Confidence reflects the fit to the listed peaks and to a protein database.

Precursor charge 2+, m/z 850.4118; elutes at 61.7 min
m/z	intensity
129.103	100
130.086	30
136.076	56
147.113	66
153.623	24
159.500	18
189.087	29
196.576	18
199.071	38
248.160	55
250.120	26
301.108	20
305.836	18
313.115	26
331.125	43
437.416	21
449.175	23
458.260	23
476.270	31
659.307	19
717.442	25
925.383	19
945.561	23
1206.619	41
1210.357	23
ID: DTNYC[Carbamidomethyl]TLDKIEVTK (prob. 99%)
Modified residues: carbamidomethylation on C5
Chemical formula: C72H118N18O27S
Share of listed intensity explained: 67%
Backbone bonds with an ion: 6 of 13
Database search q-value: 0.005
Precursor neutral mass: 1698.809 Da
Order not shown by the fragments: D1-N3, Y4-T6, L7-D8, K9-I10, E11-V12
Fragment assignments:
129.103 y(1)-H2O
130.086 y(1)-NH3
136.076 imm Y
147.113 y(1)
189.087 a(2)
199.071 b(2)-H2O
248.160 y(2)
313.115 b(3)-H2O
331.125 b(3)
458.260 y(4)-H2O
476.270 y(4)
717.442 y(6)
945.561 y(8)

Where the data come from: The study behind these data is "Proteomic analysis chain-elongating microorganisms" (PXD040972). Cell pellets lysed by bead beating in TEAB/NaDOC/B-PER, TCA precipitation, reduction, alkylation, trypsin digestion, HLB SPE; nanoLC C18 (EASY-nLC 1200) with Q Exactive Plus Orbitrap, DDA top 10, label-free quantification. Sample details: organism: Clostridium kluyveri-dominated enrichment culture; material: cell pellet; medium: mineral medium. The digest was prepared with trypsin. Fragmentation was carried out by HCD.